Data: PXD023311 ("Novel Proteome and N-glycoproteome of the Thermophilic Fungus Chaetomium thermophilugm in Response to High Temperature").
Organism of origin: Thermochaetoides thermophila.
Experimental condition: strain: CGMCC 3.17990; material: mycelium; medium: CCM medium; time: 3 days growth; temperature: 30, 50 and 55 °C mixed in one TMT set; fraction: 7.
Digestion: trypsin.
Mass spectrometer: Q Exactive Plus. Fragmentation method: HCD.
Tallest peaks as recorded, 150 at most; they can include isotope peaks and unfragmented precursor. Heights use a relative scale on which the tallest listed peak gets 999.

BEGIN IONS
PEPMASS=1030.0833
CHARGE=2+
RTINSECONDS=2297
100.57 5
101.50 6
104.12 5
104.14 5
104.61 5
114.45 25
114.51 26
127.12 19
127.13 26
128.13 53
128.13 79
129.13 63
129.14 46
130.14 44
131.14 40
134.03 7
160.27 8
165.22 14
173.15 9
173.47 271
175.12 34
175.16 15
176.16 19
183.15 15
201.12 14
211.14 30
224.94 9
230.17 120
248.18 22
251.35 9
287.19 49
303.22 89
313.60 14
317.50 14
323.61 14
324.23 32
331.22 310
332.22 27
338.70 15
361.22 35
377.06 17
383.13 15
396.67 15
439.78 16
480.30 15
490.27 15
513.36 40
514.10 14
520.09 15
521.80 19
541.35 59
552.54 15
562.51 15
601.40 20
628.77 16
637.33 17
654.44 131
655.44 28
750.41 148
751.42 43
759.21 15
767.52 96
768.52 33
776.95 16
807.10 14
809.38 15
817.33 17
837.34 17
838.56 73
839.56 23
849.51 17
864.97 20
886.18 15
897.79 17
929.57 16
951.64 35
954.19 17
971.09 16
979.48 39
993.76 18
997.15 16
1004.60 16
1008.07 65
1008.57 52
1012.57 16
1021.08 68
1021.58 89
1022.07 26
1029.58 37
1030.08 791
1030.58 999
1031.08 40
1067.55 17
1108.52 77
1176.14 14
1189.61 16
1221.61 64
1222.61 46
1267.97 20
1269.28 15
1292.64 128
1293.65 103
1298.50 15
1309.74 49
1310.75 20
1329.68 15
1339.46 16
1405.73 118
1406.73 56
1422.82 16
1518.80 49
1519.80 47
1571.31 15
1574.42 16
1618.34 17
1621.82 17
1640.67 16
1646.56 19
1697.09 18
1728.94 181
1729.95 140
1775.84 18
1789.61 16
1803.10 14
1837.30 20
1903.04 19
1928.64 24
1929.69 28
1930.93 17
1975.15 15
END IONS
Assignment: (+229.16)-TPLLLAIENDLFEVSR (0.99)
Molecular formula: C91[13C]4H156N21[15N]O28; Backbone bonds with an ion: 12 of 15; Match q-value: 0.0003; Protein match: Uncharacterized protein (CTHT_0015440, G0S1Z9); Measured neutral mass: 2058.152 Da; Order not shown by the fragments: P2-L3, N9-D10, V14-S15
Fragment matches: y1 = 175.12 | y3 = 361.22 | y4 = 490.27 | y5 = 637.33 | y6 = 750.41 | y8 = 979.48 | y9 = 1108.52 | y10 = 1221.61 | y11 = 1292.64 | y12 = 1405.73 | y13 = 1518.80 | y15 = 1728.94 | y15^2 = 864.97 | b1 = 331.22 | b3 = 541.35 | b4 = 654.44 | b5 = 767.52 | b6 = 838.56 | b7 = 951.64 | b10 = 1309.74 | b11 = 1422.82 | a1 = 303.22 | a3 = 513.36 | prec-H2O^2 = 1021.08 | prec^2 = 1030.08 | internal PL-CO = 183.15 | internal PL = 211.14 | internal PLL = 324.23 | intact tag = 230.17 | tag reporter = 127.12 | tag reporter = 127.13 | tag reporter = 128.13 | tag reporter = 128.13 | tag reporter = 129.13 | tag reporter = 129.14 | tag reporter = 130.14 | tag reporter = 131.14 | b1 13C = 332.22 | b4 13C = 655.44 | y6 13C = 751.42 | b5 13C = 768.52 | b6 13C = 839.56 | prec-H2O^2 13C = 1021.58 | prec^2 13C = 1030.58 | prec^2 13C2 = 1031.08 | y10 13C = 1222.61 | y11 13C = 1293.65 | b10 13C = 1310.75 | y12 13C = 1406.73 | y13 13C = 1519.80 | y15 13C = 1729.95